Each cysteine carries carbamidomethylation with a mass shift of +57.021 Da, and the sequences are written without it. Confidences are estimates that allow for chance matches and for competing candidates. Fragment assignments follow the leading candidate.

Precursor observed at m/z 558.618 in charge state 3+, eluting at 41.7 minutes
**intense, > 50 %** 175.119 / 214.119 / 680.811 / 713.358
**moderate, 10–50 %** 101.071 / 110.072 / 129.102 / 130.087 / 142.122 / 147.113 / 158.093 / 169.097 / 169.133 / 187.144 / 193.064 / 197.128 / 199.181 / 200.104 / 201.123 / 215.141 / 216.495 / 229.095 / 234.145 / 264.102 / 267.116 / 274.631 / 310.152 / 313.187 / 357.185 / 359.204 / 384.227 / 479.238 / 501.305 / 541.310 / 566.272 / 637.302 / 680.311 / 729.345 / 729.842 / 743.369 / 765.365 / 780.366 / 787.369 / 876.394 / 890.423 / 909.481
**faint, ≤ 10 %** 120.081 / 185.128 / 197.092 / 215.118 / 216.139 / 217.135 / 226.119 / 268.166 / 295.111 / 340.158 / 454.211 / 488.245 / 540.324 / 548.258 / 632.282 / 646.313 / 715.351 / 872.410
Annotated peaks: 175.119 y1 +R; 359.204 y3 +PS; 488.245 y4 +E; 713.358 y6 +PQ; 357.185 y6^2; 909.481 y8 +PV; 479.238 b4; 566.272 b5 +S; 637.302 b6 +A; 765.365 b7 +Q; 158.093 y1-NH3; 548.258 b5-H2O; 274.631 b5-H2O^2; 310.152 b6-H2O^2; 101.071 Q immonium; 110.072 H immonium
Match: HNQVSAQPVPQEPSR
Confidence in the match: 0.99
Modifications: none
Share of listed intensity explained: 31%
Bond coverage: 8 of 14
From protein: Catenin delta-2 (CTNND2, Q9UQB3)
Species: Homo sapiens
Observed mass: 1672.832 Da
Order not fixed by the main ion series: H1-V4, P8-V9, P10-Q11, P13-S14

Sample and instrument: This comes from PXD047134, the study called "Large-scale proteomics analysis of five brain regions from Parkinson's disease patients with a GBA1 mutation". The sample is from Homo sapiens. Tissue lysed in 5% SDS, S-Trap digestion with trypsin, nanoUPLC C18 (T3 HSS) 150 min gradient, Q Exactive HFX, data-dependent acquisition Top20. The protease here was trypsin. Fragmented by HCD.